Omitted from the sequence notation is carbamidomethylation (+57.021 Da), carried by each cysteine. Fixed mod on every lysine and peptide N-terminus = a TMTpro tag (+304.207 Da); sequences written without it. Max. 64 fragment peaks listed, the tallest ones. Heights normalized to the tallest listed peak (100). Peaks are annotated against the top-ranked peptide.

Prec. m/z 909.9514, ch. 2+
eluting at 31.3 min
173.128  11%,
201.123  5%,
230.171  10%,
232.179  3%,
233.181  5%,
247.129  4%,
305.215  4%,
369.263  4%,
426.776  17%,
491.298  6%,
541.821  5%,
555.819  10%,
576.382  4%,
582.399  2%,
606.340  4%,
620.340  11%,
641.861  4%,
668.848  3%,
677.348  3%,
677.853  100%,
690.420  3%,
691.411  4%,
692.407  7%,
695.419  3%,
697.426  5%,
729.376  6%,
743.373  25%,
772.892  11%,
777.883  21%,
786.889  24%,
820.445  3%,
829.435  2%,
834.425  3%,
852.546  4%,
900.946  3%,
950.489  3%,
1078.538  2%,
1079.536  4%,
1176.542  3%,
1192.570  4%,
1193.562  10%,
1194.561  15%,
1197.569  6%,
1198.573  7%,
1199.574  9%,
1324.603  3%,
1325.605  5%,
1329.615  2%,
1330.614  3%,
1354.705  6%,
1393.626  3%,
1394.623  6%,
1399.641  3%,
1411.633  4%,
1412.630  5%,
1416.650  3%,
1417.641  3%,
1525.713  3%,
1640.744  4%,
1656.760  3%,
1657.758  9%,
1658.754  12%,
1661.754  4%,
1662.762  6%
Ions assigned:
y2+ +LD 247.129
b2+ +KD 852.546
b5++ +EEE 620.340
b6+ +D 1354.705
b6++ 677.853
b7++ +M 743.373
b8++ +S 786.889
b6-H2O++ 668.848
b8-H2O++ 777.883
b9-H2O++ 834.425
precursor-H2O++ 900.946
int SL-CO 173.128
int SL 201.123
intact tag 305.215
Plausible peptides:
1. KDEEEDMSLD (very high, 98%)
Mods: only the fixed ones
Share of listed intensity explained: 46%
Bond coverage: 5 of 9
Residues whose order the peaks leave open: K1-D2, L9-D10

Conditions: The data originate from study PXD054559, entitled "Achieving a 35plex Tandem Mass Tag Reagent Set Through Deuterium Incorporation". Origin (species): Homo sapiens. Sample conditions: material: cells. The proteins underwent trypsin digestion. Fragmentation mode: HCD.